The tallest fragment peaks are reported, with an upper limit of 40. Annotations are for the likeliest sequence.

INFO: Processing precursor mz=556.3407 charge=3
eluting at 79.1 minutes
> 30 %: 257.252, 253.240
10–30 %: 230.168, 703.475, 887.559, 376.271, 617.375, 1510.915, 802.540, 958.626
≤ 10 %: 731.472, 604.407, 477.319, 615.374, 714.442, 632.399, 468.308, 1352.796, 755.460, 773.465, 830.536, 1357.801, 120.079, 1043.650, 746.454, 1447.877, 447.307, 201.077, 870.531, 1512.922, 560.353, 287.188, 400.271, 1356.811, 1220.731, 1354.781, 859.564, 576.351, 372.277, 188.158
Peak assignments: 376.27 [y1], 477.32 [y2], 632.40 [b3], 731.47 [b4], 830.54 [b5], 887.56 [b6], 1043.65 [b8], 560.35 [y3-CH4SO], 617.38 [y4-CH4SO], 773.47 [y6-CH4SO], 468.31 [b2-NH3], 615.37 [b3-NH3], 714.44 [b4-NH3], 870.53 [b6-NH3], 604.41 [a3], 703.48 [a4], 802.54 [a5], 859.56 [a6], 120.08 [imm. F], 230.17 [intact tag]
Proposed peptide: [+229.1629]-RVFVVGVGM[+15.9949]TK[+229.1629] - 99%
Chemical formula: C70[13C]8H133N17[15N]2O18S
Theoretical neutral mass: 1666.0006 Da
Precursor mass error: -0.2 ppm
Backbone bonds with an ion: 7 of 10
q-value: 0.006
Protein match: Sterol carrier protein 2 (SCP2, P22307)
Organism: Homo sapiens
Stretches of unproven order: R1-F3, V7-G8

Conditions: Organism: Homo sapiens. The protease used was trypsin. Instrument for these spectra: Orbitrap Exploris 480.